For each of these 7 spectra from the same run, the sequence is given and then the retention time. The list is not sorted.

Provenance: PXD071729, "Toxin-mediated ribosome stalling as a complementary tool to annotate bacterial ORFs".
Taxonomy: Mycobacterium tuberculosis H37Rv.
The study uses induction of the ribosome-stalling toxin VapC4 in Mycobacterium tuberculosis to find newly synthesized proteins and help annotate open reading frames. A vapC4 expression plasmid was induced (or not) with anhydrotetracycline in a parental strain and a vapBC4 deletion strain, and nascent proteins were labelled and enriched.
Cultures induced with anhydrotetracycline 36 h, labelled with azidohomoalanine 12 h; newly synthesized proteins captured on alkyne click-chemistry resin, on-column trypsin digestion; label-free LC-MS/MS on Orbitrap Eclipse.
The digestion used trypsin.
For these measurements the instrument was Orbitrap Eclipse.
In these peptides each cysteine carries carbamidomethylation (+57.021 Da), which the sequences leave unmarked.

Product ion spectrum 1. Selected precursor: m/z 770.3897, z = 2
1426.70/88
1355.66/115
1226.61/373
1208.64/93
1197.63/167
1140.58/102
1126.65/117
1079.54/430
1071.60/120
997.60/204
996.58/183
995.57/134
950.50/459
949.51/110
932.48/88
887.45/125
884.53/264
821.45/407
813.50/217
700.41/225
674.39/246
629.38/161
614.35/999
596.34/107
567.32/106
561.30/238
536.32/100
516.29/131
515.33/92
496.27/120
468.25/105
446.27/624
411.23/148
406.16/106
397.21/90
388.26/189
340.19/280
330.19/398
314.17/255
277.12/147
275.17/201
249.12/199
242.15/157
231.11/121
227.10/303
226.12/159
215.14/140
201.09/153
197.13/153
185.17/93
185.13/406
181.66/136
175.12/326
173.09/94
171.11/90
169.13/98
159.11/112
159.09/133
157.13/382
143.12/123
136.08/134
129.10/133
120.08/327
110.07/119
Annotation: 175.12 is y1; 446.27 is y4; 561.30 is y5; 674.39 is y6; 821.45 is y7; 411.23 is y7^2; 950.50 is y8; 1079.54 is y9; 1226.61 is y10; 1355.66 is y11; 1426.70 is y12; 185.13 is b2; 314.17 is b3; 932.48 is y8-H2O; 157.13 is a2; 406.16 is EFE internal; 120.08 is immonium F
Candidate sequences:
1. LAEFEEFLN[Deamidated]GTLR 99%
RT (min): 110.3

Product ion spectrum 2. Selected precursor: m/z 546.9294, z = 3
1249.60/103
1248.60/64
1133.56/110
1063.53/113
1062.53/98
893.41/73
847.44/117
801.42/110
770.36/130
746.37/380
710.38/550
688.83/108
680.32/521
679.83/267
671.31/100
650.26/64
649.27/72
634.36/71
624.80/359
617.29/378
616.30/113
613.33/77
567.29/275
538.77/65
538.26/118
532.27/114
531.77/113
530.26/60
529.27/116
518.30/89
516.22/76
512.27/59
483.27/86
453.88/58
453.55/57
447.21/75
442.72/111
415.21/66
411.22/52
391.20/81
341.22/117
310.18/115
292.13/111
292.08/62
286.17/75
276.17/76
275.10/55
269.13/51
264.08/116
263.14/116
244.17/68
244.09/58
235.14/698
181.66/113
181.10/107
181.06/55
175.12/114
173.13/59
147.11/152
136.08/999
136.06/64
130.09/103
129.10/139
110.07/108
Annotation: 147.11 is y1; 310.18 is y2; 411.22 is y3; 512.27 is y4; 613.33 is y5; 710.38 is y6; 847.44 is y7; 1062.53 is y10; 531.77 is y10^2; 1133.56 is y11; 567.29 is y11^2; 1248.60 is y12; 624.80 is y12^2; 688.83 is y13^2; 770.36 is y14^2; 263.14 is b2; 391.20 is b3; 129.10 is y1-H2O; 130.09 is y1-NH3; 415.21 is y7-H2O^2; 616.30 is y12-NH3^2; 679.83 is y13-H2O^2; 680.32 is y13-NH3^2; 235.14 is a2; 244.09 is QN[Deamidated] internal; 292.13 is YQ internal; 110.07 is immonium H; 136.08 is immonium Y; 532.27 is y10^2 iso1; 1063.53 is y10 iso1
Candidate sequences:
1. VYQN[Deamidated]AGGTHPTTTYK 99%
RT (min): 33.1

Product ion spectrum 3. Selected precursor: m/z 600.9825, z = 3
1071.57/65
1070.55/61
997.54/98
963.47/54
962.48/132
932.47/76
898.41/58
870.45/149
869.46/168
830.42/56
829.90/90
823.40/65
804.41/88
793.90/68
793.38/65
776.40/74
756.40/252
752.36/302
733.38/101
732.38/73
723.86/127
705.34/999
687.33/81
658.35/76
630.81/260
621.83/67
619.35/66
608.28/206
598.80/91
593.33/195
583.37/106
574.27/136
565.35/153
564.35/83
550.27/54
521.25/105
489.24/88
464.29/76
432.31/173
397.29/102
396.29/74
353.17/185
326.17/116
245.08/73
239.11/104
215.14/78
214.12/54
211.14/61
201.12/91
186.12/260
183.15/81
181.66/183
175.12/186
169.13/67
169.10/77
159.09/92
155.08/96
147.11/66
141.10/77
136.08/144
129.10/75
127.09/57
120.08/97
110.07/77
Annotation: 175.12 is y1; 521.25 is y5; 608.28 is y6; 705.34 is y7; 353.17 is y7^2; 804.41 is y8; 932.47 is y9; 155.08 is b2; 464.29 is b5; 593.33 is b6; 756.40 is b7; 869.46 is b8; 997.54 is b9; 687.33 is y7-H2O; 127.09 is a2; 326.17 is PVE internal; 489.24 is PVEY internal; 136.08 is immonium Y
Candidate sequences:
1. PGLPVEYLQVPSASMGR 99%
RT (min): 100.9

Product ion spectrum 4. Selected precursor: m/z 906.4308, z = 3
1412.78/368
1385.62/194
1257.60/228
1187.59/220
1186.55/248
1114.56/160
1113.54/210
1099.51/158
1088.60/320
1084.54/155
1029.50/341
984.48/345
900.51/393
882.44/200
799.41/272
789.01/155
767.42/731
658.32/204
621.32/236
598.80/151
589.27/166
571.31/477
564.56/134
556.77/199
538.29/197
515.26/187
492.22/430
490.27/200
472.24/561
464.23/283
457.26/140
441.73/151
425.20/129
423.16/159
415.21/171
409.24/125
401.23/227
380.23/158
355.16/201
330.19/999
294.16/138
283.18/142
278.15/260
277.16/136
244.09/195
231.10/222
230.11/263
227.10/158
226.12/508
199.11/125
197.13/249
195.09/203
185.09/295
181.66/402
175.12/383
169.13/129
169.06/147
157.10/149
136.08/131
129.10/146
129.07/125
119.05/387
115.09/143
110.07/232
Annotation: 278.15 is y2; 415.21 is y3; 472.24 is y4; 571.31 is y5; 767.42 is y7; 464.23 is y8^2; 984.48 is y9; 1099.51 is y10; 1186.55 is y11; 1385.62 is y14; 1113.54 is y22^2; 227.10 is b2; 355.16 is b3; 492.22 is b4; 589.27 is b5; 799.41 is b7; 1029.50 is b9; 515.26 is b9^2; 129.10 is y1-H2O; 882.44 is b8-H2O; 441.73 is b8-H2O^2; 556.77 is b10-H2O^2; 658.32 is b12-NH3^2; 199.11 is a2; 129.07 is GA internal; 157.10 is VG internal; 169.13 is PV-CO internal; 195.09 is GH internal; 197.13 is PV internal; 230.11 is TGA internal; 231.10 is TE internal; 294.16 is VGH internal; 425.20 is VGHM internal; 538.29 is PPITE internal; 110.07 is immonium H
Candidate sequences:
1. PEQHPPITETTTGAASN[Deamidated]GCPVVGHMK 99%
RT (min): 84.2

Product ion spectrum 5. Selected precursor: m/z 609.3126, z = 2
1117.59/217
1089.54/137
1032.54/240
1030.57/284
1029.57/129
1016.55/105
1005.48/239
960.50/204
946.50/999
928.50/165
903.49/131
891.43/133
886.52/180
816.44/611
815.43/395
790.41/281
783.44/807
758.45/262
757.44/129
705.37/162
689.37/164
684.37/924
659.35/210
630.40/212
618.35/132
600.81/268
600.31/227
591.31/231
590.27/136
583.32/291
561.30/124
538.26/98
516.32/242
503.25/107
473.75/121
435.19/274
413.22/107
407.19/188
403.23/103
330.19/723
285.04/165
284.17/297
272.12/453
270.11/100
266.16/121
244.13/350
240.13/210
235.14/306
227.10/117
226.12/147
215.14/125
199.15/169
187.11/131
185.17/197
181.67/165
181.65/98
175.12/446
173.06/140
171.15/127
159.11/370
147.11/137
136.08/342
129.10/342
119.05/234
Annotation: 147.11 is y1; 284.17 is y2; 413.22 is y3; 583.32 is y5; 684.37 is y6; 783.44 is y7; 946.50 is y8; 473.75 is y8^2; 173.06 is b2; 272.12 is b3; 435.19 is b4; 129.10 is y1-H2O; 266.16 is y2-H2O; 928.50 is y8-H2O; 244.13 is a3; 407.19 is a4; 600.31 is precursor-H2O^2; 136.08 is immonium Y
Candidate sequences:
1. N[Deamidated]GVYVTGLEHK 98%
RT (min): 55.9

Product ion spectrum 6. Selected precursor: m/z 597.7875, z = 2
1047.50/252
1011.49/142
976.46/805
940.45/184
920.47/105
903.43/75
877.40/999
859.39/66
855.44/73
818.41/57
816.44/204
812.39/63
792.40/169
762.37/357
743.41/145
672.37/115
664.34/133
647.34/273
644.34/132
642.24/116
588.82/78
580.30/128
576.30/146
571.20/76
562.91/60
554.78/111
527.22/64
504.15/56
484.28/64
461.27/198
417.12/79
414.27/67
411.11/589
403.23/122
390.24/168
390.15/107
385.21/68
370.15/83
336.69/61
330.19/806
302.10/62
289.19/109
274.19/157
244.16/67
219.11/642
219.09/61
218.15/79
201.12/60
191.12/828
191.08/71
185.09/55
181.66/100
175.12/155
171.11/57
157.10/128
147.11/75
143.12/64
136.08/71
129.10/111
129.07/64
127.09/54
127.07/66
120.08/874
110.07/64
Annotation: 147.11 is y1; 218.15 is y2; 289.19 is y3; 390.24 is y4; 461.27 is y5; 576.30 is y6; 647.34 is y7; 762.37 is y8; 877.40 is y9; 976.46 is y10; 1047.50 is y11; 219.11 is b2; 129.10 is y1-H2O; 201.12 is y2-NH3; 859.39 is y9-H2O; 191.12 is a2; 143.12 is AV-CO internal; 171.11 is AV internal; 302.10 is DDA internal; 417.12 is DDAD internal; 120.08 is immonium F
Candidate sequences:
1. FAVDDADATAAK 99%
RT (min): 47.3

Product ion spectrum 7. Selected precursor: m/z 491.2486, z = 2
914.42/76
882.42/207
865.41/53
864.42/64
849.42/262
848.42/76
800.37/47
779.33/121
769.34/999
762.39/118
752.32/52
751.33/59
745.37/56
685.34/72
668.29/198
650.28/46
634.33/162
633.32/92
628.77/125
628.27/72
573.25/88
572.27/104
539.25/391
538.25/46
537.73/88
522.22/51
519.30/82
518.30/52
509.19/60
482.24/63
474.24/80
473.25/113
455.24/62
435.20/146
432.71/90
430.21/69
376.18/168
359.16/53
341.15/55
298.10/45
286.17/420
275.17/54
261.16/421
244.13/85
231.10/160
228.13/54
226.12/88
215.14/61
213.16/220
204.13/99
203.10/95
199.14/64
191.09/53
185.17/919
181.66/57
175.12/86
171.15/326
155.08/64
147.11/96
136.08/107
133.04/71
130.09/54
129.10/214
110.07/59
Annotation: 147.11 is y1; 261.16 is y2; 376.18 is y3; 539.25 is y4; 668.29 is y5; 769.34 is y6; 882.42 is y7; 213.16 is b2; 129.10 is y1-H2O; 130.09 is y1-NH3; 244.13 is y2-NH3; 359.16 is y3-NH3; 522.22 is y4-NH3; 650.28 is y5-H2O; 751.33 is y6-H2O; 752.32 is y6-NH3; 864.42 is y7-H2O; 432.71 is y7-H2O^2; 185.17 is a2; 482.24 is precursor-H2O^2; 203.10 is TE-CO internal; 215.14 is LT internal; 231.10 is TE internal; 509.19 is TEYN[Deamidated] internal; 136.08 is immonium Y
Candidate sequences:
1. VLTEYN[Deamidated]NK 95%
RT (min): 34.0